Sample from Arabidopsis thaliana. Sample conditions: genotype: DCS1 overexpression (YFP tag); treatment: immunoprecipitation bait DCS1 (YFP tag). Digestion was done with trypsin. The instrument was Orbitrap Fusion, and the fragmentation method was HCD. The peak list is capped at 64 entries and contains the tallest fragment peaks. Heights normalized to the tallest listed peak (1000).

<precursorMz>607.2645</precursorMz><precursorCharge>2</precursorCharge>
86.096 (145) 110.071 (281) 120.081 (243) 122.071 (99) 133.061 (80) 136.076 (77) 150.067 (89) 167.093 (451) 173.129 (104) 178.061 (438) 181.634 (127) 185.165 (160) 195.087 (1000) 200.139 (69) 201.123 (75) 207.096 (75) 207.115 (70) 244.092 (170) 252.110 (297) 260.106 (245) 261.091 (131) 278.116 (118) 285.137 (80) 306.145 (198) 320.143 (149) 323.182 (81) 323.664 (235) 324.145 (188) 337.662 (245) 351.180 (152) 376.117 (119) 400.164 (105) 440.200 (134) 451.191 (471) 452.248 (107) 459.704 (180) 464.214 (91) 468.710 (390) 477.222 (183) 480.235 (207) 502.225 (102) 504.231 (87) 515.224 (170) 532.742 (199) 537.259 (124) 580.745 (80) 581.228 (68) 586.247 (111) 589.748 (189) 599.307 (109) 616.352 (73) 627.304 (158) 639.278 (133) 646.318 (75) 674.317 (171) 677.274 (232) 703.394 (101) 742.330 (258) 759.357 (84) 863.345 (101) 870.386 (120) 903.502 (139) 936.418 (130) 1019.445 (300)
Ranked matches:
1. GHGVWHFDQM (confidence 99%)
PTMs: none
Calculated monoisotopic mass: 1212.5135 Da
Intensity explained: 54%
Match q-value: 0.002
Observed mass: 1212.514 Da
Termini: one end was not made by the enzyme
Order not fixed by the main ion series: G1-H2, F7-D8
Peak annotations: 110.071: imm H | 120.081: imm F | 167.093: a2 | 195.087: b2 | 244.092: int(DQ) | 252.110: b3 | 260.106: y2-H2O | 261.091: y2-NH3 | 278.116: y2 | 285.137: int(HF) | 323.182: a4 | 324.145: int(WH) | 337.662: b6++ | 351.180: b4 | 376.117: y3-NH3 | 400.164: int(HFD) | 459.704: b8-H2O++ | 468.710: b8++ | 480.235: int(HGVW) | 532.742: b9++ | 537.259: b5 | 646.318: a6 | 674.317: b6 | 677.274: y5 | 863.345: y6 | 936.418: b8 | 1019.445: y8